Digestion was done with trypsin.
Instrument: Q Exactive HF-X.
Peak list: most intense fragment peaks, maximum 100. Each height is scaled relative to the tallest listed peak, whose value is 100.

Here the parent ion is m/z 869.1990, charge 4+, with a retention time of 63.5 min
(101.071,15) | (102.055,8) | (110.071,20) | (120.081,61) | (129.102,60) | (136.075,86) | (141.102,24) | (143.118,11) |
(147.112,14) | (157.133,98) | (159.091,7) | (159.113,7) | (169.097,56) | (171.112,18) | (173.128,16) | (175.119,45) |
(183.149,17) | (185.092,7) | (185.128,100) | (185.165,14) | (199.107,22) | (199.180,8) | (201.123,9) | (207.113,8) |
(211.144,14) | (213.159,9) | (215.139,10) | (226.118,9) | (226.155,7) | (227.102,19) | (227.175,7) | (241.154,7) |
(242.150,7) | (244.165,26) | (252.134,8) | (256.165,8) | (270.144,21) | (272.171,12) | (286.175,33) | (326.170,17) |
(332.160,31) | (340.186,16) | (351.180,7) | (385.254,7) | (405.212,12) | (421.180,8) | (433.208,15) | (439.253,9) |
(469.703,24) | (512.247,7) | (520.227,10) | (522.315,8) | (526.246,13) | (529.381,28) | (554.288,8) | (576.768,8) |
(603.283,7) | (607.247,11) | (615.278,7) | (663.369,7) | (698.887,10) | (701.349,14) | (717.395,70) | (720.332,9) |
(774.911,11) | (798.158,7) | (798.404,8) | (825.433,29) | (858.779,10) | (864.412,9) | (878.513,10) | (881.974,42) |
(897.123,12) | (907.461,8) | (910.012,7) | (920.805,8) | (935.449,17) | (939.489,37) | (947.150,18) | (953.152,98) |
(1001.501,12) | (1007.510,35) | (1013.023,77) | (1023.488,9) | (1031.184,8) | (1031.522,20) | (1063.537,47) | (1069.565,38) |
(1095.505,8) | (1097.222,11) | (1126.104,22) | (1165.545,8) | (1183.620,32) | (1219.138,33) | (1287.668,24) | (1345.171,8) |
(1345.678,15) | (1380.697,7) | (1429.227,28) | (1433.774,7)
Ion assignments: 110.071 = imm H, 120.081 = imm F, 136.075 = imm Y, 141.102 = internal PA-CO, 157.133 = a(2), 169.097 = internal PA, 171.112 = internal TP-CO, 175.119 = y(1), 185.128 = b(2), 199.107 = internal TP, 199.180 = internal II-CO, 215.139 = internal IT, 227.175 = internal II, 252.134 = internal TPA-H2O, 270.144 = internal TPA, 286.175 = b(3), 332.160 = internal PAY, 421.180 = internal PAN[+0.9840]H, 433.208 = internal TPAY, 529.381 = y(4), 603.283 = b(12)-H2O(2+), 607.247 = internal PAN[+0.9840]HAD, 615.278 = internal PAYPAN[+0.9840], 717.395 = y(12)(2+), 774.911 = y(13)(2+), 825.433 = y(14)(2+), 858.779 = y(22)(3+), 878.513 = y(7), 881.974 = y(15)(2+), 897.123 = y(23)(3+), 920.805 = y(24)(3+), 939.489 = y(16)(2+), 953.152 = y(25)(3+), 1007.510 = y(26)(3+), 1013.023 = y(17)(2+), 1031.184 = y(27)(3+), 1031.522 = y(27)(3+) 13C, 1063.537 = y(28)(3+), 1069.565 = y(18)(2+), 1097.222 = y(29)(3+), 1126.104 = y(19)(2+), 1183.620 = y(20)(2+), 1219.138 = y(21)(2+), 1287.668 = y(22)(2+), 1345.171 = y(23)(2+), 1345.678 = y(23)(2+) 13C, 1380.697 = y(24)(2+), 1429.227 = y(25)(2+), 1433.774 = y(12)
Putative peptide: AITPAYPAN[+0.9840]HADIIFDITDGNLRDSFDIIKR
Confidence: strong
Modified residues: deamidation on N9 | Elemental formula: C156H241N41O49 | Monoisotopic mass: 3472.7627 Da | Explained intensity: 71% | Cleavages seen: 21 of 30 | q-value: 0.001